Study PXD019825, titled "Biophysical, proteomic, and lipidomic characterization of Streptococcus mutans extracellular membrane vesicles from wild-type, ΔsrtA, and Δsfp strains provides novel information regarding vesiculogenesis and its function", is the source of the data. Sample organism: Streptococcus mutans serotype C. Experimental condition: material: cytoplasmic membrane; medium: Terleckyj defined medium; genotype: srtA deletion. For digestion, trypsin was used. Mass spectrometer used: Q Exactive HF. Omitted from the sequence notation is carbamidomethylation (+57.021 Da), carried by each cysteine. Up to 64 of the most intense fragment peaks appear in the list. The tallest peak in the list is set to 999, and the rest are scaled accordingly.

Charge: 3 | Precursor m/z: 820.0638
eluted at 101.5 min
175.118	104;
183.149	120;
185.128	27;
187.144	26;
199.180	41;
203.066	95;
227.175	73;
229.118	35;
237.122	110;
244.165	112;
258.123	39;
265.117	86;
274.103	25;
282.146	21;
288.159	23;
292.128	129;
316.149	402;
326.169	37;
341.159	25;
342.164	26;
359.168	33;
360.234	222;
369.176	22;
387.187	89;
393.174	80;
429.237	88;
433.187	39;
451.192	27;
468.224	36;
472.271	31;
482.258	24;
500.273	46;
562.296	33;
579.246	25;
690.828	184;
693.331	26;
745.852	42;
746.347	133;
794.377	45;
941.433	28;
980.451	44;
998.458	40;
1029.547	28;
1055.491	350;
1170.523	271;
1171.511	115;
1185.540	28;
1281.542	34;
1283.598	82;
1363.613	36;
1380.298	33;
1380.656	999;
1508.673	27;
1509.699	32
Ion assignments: 175.118 y1 | 360.234 y3 | 562.296 y5 | 693.331 y6 | 794.377 y7 | 941.433 y8 | 998.458 y9 | 1055.491 y10 | 1170.523 y11 | 1283.598 y12 | 1380.656 y13 | 690.828 y13++ | 203.066 b2 | 316.149 b3 | 429.237 b4 | 500.273 b5 | 980.451 y9-H2O | 1363.613 y13-NH3 | 745.852 y14-H2O++ | 746.347 y14-NH3++ | 482.258 b5-H2O | 288.159 a3 | 472.271 a5 | 185.128 int LA | 199.180 int IL-CO | 227.175 int IL | 229.118 int DI | 237.122 int TY-CO | 258.123 int AW | 265.117 int TY | 292.128 int YQ | 326.169 int PID | 341.159 int AWT-H2O | 359.168 int AWT | 393.174 int TYQ
Ranking:
1. SDILAWTYQPIDGGFTMSDGKR - 99%
Calculated mass: 2457.1635 Da
Explained intensity: 82%
Backbone bonds with an ion: 15 of 21
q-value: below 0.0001
Protein: CDP-diglyceride synthetase (SMU_1593c, Q8DT06)
Residues: 22-43
Taxon: Streptococcus mutans
Observed mass: 2457.170 Da